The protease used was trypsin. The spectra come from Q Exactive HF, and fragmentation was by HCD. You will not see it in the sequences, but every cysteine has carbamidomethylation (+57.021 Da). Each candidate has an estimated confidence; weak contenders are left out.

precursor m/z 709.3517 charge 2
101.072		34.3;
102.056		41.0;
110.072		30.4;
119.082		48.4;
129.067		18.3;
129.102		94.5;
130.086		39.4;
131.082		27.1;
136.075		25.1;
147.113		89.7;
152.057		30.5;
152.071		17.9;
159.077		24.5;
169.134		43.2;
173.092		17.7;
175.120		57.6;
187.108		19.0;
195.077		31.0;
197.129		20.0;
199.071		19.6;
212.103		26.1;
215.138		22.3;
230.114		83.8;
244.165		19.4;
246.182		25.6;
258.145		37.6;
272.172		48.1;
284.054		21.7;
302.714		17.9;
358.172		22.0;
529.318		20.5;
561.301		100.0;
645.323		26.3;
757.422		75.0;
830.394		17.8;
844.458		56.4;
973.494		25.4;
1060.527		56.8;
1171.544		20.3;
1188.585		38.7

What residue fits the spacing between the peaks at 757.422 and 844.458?
The separation is 87.036, consistent with serine (S) at residue mass 87.032.

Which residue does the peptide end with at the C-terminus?
Arginine (R).

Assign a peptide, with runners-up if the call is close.
TQQSESPVPTSTR
Certainty: confident
Also possible: none

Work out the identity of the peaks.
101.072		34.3 immonium Q;
102.056		41.0 immonium E;
110.072		30.4 ?;
119.082		48.4 ?;
129.067		18.3 ?;
129.102		94.5 ?;
130.086		39.4 ?;
131.082		27.1 ?;
136.075		25.1 ?;
147.113		89.7 ?;
152.057		30.5 ?;
152.071		17.9 ?;
159.077		24.5 ?;
169.134		43.2 ?;
173.092		17.7 ?;
175.120		57.6 y1;
187.108		19.0 ?;
195.077		31.0 ?;
197.129		20.0 ?;
199.071		19.6 ?;
212.103		26.1 b2-H2O;
215.138		22.3 ?;
230.114		83.8 b2;
244.165		19.4 ?;
246.182		25.6 ?;
258.145		37.6 ?;
272.172		48.1 ?;
284.054		21.7 ?;
302.714		17.9 ?;
358.172		22.0 b3;
529.318		20.5 ?;
561.301		100.0 y5;
645.323		26.3 ?;
757.422		75.0 y7;
830.394		17.8 ?;
844.458		56.4 y8;
973.494		25.4 y9;
1060.527		56.8 y10;
1171.544		20.3 ?;
1188.585		38.7 y11

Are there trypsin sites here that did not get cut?
Missed cleavages: none.

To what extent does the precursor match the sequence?
m/z (calc) = 709.3495; error = +3.1 ppm.